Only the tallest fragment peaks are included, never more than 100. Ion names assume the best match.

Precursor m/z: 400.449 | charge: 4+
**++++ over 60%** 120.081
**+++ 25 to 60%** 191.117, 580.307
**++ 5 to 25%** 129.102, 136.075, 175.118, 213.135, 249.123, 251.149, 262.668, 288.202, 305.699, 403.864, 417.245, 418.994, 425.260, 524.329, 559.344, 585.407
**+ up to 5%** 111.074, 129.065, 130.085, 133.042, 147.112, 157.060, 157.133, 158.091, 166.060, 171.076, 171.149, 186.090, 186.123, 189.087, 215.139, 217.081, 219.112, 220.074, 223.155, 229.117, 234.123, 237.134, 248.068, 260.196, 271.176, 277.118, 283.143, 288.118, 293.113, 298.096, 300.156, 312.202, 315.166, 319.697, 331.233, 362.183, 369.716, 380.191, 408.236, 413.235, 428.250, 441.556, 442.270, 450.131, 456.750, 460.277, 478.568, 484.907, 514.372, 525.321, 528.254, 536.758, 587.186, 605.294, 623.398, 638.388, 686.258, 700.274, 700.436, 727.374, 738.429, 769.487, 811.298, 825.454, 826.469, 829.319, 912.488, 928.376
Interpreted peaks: 175.118 is y1 +R | 288.202 is y2 +I | 425.260 is y3 +H | 213.135 is y3++ | 524.329 is y4 +V | 262.668 is y4++ | 623.398 is y5 +V | 312.202 is y5++ | 738.429 is y6 +D | 369.716 is y6++ | 825.454 is y7 +S | 413.235 is y7++ | 912.488 is y8 +S | 456.750 is y8++ | 536.758 is y9++ +C(+57.02) | 605.294 is y10++ +H | 403.864 is y10+++ | 441.556 is y11+++ +L | 277.118 is b2 +FE | 158.091 is y1-NH3 | 271.176 is y2-NH3 | 408.236 is y3-NH3 | 528.254 is y9-NH3++ | 249.123 is a2 | 220.074 is int C(+57.02)S-CO | 223.155 is int LH-CO | 237.134 is int VH | 248.068 is int C(+57.02)S | 251.149 is int LH | 298.096 is int HC(+57.02) | 362.183 is int ELH-H2O | 380.191 is int ELH | 450.131 is int C(+57.02)SSD | 120.081 is imm. F | 133.042 is imm. C(cam) | 826.469 is y7 13C
Top candidate: FELHC(+57.02)SSDVVHIR (prob. 0.99)
Modifications: carbamidomethylation on C5
Calculated mass: 1597.7671 Da
Intensity explained: 55%
Bond coverage: 11 of 12
Source protein: Autophagy-related protein 2 homolog B (ATG2B, Q96BY7)
Position in protein: 1335-1347
Species: Homo sapiens
Residues the ladder does not order: F1-E2

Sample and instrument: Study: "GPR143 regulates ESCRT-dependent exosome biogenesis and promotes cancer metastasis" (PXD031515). The material is from Homo sapiens. Data acquired on Q Exactive.